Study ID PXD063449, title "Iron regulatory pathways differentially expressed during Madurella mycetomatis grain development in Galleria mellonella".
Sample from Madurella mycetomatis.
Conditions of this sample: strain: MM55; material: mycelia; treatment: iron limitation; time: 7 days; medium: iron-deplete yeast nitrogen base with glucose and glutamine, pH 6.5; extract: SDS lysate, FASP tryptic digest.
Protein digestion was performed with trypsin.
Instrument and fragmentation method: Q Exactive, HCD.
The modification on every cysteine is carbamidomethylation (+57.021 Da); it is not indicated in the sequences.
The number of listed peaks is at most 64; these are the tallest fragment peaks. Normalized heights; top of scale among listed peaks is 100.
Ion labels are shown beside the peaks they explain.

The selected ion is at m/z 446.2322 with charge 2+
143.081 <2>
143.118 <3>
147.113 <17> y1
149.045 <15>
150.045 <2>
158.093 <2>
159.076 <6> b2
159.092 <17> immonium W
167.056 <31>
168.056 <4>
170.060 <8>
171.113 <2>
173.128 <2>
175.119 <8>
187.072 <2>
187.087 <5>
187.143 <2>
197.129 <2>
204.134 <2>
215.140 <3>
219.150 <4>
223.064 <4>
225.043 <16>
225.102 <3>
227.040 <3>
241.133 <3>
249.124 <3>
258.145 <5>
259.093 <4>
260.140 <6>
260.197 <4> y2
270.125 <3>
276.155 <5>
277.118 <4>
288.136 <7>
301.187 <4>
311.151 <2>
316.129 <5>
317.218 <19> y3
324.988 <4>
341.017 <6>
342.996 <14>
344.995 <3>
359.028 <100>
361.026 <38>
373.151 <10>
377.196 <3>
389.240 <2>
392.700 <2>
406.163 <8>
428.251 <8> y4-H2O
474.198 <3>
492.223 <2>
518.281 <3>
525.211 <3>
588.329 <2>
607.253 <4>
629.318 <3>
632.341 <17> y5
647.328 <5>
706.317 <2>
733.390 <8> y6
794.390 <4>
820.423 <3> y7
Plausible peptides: {"ASTWEGIK": "99%"}
Mods: none; Error: +0.1 ppm; Explained intensity: 20%; Cleavages seen: 6 of 7; Termini: one end was not made by the enzyme; Order not fixed by the main ion series: W4-E5